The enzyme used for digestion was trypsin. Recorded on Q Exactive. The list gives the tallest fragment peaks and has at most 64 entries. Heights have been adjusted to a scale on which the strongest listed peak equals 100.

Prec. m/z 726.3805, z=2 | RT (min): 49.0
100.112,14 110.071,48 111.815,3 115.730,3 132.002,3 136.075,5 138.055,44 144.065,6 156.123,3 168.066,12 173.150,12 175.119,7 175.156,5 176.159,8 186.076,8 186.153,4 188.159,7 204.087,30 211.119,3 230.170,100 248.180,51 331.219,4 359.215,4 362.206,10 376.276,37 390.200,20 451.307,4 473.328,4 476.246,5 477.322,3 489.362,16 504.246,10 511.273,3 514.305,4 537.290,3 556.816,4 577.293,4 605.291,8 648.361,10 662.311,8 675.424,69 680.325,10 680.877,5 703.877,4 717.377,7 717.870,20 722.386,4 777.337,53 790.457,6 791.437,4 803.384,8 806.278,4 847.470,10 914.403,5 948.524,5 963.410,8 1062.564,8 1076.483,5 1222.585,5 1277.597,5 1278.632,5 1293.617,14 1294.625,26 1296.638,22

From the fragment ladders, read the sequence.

The precursor, m/z 726.3805 with charge state 2+, has neutral mass 1450.746 Da.

Reading from the C-terminal end, the y series starts at water plus a proton (19.018):
y1 376.276: +357.258 = K(+229.16)
y2 489.362: +113.086 = L/I
y 675.424: +186.062 = a gap that could be W, or A + D, or E + G
y 790.457: +115.033 = a mass that would fit D
y 847.470: +57.013 = G
y 948.524: +101.054 = T
y 1062.564: +114.040 = N
Last y ion to whole peptide (MH+): 389.19 = C(+57.02) with the terminal +229.16

From the N-terminus, the b series, with one proton (1.007) as its origin:
b1 390.200: +389.193 = C(+57.02) with the terminal +229.16
b2 504.246: +114.046 = N
b3 605.291: +101.045 = T
b4 662.311: +57.020 = G
b5 777.337: +115.026 = a mass that would fit D
b 963.410: +186.073 = a gap that could be W, or A + D, or E + G
b 1076.483: +113.073 = L/I
Step from the last b ion to MH+ less water: 357.26 = K(+229.16)

Putting the steps together: [TMT6plex]-C[Carbamidomethyl]NTG[gap 115.026][gap 186.073]LK[TMT6plex]. This is not a full sequence. Mass does not tell L from I, so L stands for either.

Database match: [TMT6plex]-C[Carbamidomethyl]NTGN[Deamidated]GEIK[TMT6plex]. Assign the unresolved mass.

115.026 Da is N[Deamidated], whose residues add up to 115.027.
186.073 Da is GE, whose residues add up to 186.064.
The whole peptide comes to 1450.749 Da, against 1450.746 measured.

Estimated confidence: 0.99
Peak labels:
230.170 → tag ion
362.206 → a1
376.276 → y1
390.200 → b1
476.246 → a2
489.362 → y2
504.246 → b2
577.293 → a3
605.291 → b3
662.311 → b4
675.424 → y4
717.377 → precursor-H2O^2
717.870 → precursor-NH3^2
777.337 → b5
790.457 → y5
847.470 → y6
948.524 → y7
963.410 → b7
1062.564 → y8
1076.483 → b8